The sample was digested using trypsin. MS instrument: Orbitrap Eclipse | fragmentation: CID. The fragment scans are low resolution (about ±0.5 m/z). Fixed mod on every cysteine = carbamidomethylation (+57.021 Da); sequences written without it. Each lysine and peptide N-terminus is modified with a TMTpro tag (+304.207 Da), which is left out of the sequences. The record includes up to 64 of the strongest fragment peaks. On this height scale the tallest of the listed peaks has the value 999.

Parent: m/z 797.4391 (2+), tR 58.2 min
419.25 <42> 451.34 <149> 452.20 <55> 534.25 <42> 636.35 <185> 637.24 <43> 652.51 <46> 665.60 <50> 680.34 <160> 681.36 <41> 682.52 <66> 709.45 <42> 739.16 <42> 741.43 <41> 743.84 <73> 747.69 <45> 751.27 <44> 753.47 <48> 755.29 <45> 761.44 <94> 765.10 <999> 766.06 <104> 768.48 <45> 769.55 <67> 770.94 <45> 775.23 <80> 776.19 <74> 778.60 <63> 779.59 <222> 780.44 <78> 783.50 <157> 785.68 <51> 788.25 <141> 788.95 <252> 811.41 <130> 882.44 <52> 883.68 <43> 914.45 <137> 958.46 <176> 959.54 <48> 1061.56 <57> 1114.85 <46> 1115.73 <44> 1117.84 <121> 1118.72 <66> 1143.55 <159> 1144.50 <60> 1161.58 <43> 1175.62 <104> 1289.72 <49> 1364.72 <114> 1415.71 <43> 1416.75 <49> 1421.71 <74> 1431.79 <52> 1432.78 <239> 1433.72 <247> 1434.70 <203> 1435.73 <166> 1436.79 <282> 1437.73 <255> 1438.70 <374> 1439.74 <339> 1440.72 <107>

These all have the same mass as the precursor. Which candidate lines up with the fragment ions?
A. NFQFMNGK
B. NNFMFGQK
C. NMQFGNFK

(B)

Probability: 0.99
Labelled peaks: 451.34 = y1 +K; 636.35 = y3 +GQ; 783.50 = y4 +F; 914.45 = y5 +M; 1061.56 = y6 +F; 1175.62 = y7 +N; 419.25 = b1 +N; 680.34 = b3 +NF; 811.41 = b4 +M; 958.46 = b5 +F; 1143.55 = b7 +GQ; 652.51 = a3; 788.25 = precursor-18^2; 452.20 = y1 iso1; 637.24 = y3 iso1; 681.36 = b3 iso1; 959.54 = b5 iso1; 1144.50 = b7 iso1